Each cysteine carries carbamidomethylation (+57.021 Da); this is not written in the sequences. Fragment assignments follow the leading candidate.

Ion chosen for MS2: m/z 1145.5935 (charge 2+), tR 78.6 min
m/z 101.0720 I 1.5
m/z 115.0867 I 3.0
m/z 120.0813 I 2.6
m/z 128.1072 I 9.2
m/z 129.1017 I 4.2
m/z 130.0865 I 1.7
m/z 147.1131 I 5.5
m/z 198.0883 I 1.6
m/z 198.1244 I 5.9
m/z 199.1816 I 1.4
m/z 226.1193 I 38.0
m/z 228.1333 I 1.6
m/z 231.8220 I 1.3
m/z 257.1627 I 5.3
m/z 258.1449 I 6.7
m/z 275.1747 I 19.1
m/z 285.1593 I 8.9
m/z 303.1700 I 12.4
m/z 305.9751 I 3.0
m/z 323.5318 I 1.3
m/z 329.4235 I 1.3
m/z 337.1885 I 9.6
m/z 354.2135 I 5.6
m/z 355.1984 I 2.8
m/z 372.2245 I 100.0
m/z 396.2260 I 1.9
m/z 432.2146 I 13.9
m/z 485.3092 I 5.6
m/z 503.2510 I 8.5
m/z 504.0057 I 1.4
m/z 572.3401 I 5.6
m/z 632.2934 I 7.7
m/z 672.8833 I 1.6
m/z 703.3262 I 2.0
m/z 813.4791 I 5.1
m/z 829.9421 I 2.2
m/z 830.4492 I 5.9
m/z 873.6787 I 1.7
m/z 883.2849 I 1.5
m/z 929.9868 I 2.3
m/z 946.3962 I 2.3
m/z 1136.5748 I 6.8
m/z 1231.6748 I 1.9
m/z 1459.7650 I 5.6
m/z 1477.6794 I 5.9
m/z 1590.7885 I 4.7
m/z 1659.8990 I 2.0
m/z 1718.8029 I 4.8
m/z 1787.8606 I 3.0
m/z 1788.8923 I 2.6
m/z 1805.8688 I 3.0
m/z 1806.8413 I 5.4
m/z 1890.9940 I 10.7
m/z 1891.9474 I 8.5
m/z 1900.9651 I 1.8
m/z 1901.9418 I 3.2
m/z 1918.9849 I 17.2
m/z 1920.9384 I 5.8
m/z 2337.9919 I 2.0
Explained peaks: 147.1131 y1 +K | 275.1747 y2 +Q | 372.2245 y3 +P | 485.3092 y4 +L | 572.3401 y5 +S | 813.4791 y7 +IQ | 1231.6748 y10 +FRD | 672.8833 y11(2+) +L | 1459.7650 y12 +D | 829.9421 y14(2+) +AQ | 929.9868 y16(2+) +AE | 303.1700 b2 +(ac)-LF | 432.2146 b3 +E | 503.2510 b4 +A | 632.2934 b5 +E | 703.3262 b6 +A | 1477.6794 b12 | 1590.7885 b13 +I | 1805.8688 b15 +QS | 1918.9849 b16 +L | 129.1017 y1-18 | 130.0865 y1-17 | 257.1627 y2-18 | 258.1449 y2-17 | 354.2135 y3-18 | 355.1984 y3-17 | 285.1593 b2-18 | 1787.8606 b15-18 | 1900.9651 b16-18 | 1901.9418 b16-17 | 128.1072 a1 | 1136.5748 precursor-18(2+) | 198.1244 int PQ-28 | 226.1193 int PQ | 101.0720 immonium Q | 120.0813 immonium F
Assignment: (ac)-LFEAEAQDLFRDIQSLPQK (very likely)
Modified residues: acetylation on the N-terminus | Explained intensity: 81% | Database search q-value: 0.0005 | Protein: EH domain-containing protein 4 (EHD4, Q9H223)

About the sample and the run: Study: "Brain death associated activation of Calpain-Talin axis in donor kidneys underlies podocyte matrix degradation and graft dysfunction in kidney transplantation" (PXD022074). Sample species: Homo sapiens. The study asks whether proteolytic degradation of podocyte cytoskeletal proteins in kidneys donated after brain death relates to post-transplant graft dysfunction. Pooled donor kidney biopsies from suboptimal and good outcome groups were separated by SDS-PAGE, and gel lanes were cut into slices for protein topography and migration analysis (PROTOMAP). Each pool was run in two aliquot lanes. Sample details: run type: fraction series; material: kidney cortex biopsy, pooled; fraction: gel slice 12. The digest was prepared with trypsin. The mass spectrometer was Q Exactive HF.